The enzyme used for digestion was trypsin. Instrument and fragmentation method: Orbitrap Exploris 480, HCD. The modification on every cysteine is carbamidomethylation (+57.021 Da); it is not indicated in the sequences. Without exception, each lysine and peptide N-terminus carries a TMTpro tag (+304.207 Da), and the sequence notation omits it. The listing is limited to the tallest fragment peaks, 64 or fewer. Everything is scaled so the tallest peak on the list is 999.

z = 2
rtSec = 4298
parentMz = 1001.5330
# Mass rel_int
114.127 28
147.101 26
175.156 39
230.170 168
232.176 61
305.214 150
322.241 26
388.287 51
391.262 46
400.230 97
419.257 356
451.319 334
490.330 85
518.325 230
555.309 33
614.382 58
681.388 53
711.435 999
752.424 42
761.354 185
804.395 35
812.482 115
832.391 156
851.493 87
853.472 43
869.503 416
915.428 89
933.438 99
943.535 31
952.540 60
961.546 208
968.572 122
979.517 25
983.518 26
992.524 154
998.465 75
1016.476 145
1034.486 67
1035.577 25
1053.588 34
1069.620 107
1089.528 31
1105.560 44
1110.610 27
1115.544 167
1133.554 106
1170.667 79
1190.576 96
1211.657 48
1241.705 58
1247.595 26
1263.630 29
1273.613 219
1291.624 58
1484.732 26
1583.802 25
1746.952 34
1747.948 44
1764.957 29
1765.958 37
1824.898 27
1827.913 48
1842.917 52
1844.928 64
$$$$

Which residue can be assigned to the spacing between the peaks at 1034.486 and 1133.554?
Gap 99.068: valine (V), residue mass 99.068.

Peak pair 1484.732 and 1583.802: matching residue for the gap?
Spacing 99.070 -> valine (V), residue mass 99.068.

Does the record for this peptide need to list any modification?
Yes. Mods: phosphorylation on Y3.

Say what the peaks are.
451.319 y1 +K
614.382 y2 +Y
711.435 y3 +P
812.482 y4 +T
869.503 y5 +G
968.572 y6 +V
1069.620 y7 +T
1170.667 y8 +T
1241.705 y9 +A
1484.732 y10 +Y[+79.9663]
1583.802 y11 +V
419.257 b1 +N
518.325 b2 +V
761.354 b3 +Y[+79.9663]
832.391 b4 +A
933.438 b5 +T
1034.486 b6 +T
1133.554 b7 +V
1190.576 b8 +G
1291.624 b9 +T
851.493 y5-18
915.428 b5-18
1016.476 b6-18
1115.544 b7-18
1273.613 b9-18
391.262 a1
490.330 a2
804.395 a4
1105.560 a7
1263.630 a9
952.540 precursor-98^2
992.524 precursor-18^2
305.214 cleaved tag

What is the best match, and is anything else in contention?
NVY[+79.9663]ATTVGTPYK
Estimated probability: 0.99
Competing matches: none in contention

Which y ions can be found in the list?
y1, y2, y3, y4, y5, y6, y7, y8, y9, y10 and y11.

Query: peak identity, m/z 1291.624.
m/z 1291.624 is due to b9, that is, the first 9 residues (NVYATTVGT), charge 1+.

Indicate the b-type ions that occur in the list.
b1, b2, b3, b4, b5, b6, b7, b8 and b9.

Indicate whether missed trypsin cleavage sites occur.
No site was missed.